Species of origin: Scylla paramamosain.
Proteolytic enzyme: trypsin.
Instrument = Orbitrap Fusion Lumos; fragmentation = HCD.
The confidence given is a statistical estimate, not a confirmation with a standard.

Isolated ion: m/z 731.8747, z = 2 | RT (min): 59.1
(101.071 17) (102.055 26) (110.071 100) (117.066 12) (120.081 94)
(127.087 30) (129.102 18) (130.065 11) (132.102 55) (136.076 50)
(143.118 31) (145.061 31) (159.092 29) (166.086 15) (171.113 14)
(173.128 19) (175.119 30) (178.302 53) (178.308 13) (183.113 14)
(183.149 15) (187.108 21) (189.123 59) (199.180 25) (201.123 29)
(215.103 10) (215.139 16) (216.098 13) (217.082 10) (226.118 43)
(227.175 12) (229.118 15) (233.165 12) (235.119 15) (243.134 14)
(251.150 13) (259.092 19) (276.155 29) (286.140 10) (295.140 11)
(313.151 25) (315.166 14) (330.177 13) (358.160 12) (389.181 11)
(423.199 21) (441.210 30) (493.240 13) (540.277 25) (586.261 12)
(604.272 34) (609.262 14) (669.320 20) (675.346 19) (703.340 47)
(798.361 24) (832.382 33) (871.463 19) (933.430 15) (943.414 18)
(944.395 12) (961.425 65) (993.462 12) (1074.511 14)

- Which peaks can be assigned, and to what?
  y1 at 132.102, y2 at 189.123, y3 at 276.155, b3 at 389.181, b5 at 604.272, b6 at 703.340, b7 at 832.382, b8 at 961.425, b9 at 1074.511, y2-H2O at 171.113, b5-H2O at 586.261, b8-H2O at 943.414, b8-NH3 at 944.395, a6 at 675.346, a8 at 933.430, int PQS-H2O at 295.140, int PQS at 313.151, int SQV at 315.166, int VEE at 358.160, int PQSQ at 441.210, int PQSQV at 540.277, int PQSQVE at 669.320, immonium Q at 101.071, immonium E at 102.055, immonium Y at 136.076

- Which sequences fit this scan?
  YPQSQVEEIISGL - 0.99

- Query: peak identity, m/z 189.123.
  m/z 189.123 is identified as y2, representing the last 2 residues (GL), charge 1+.

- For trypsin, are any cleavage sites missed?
  No site was missed.

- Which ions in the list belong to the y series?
  y1, y2 and y3.

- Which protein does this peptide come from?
  Proteasome subunit alpha type-5 (O3P69_007034, A0AAW0V592), residues 949 to 961.